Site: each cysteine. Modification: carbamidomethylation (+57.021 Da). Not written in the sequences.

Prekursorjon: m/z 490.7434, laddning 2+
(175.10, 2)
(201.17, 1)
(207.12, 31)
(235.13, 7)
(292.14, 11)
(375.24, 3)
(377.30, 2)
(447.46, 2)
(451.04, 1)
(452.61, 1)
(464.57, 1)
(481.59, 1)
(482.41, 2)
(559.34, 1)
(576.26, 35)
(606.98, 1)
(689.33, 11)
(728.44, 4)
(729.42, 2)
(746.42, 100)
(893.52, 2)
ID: SFGLSNAER [confident]
PTMs: none | Molecular formula: C41H65N13O15 | Calculated mass: 979.4723 Da | Mass error: -0.1 ppm | Share of listed intensity explained: 93% | Bond coverage: 5 of 8 | Measured neutral mass: 979.472 Da
What each peak is:
(175.10, 2) "y1"
(201.17, 1) "?"
(207.12, 31) "a2"
(235.13, 7) "b2"
(292.14, 11) "b3"
(375.24, 3) "y3"
(377.30, 2) "a4"
(447.46, 2) "?"
(451.04, 1) "?"
(452.61, 1) "?"
(464.57, 1) "?"
(481.59, 1) "?"
(482.41, 2) "?"
(559.34, 1) "?"
(576.26, 35) "y5"
(606.98, 1) "?"
(689.33, 11) "y6"
(728.44, 4) "y7-H2O"
(729.42, 2) "?"
(746.42, 100) "y7"
(893.52, 2) "?"

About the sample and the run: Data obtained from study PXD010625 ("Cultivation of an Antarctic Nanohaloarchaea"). Conditions of this sample: run type: fraction series; organism: Candidatus Nanohaloarchaeum antarcticus with Halorubrum lacusprofundi (enrichment co-culture); material: cells (whole cell protein extract); extract: SDS-PAGE gel slice, in-gel trypsin digest; fraction: gel slice 52-95 kDa. Protein cleavage by trypsin. What were the spectra measured on? Orbitrap Fusion Lumos. Low-resolution MS/MS; allow 0.5 m/z on fragment masses.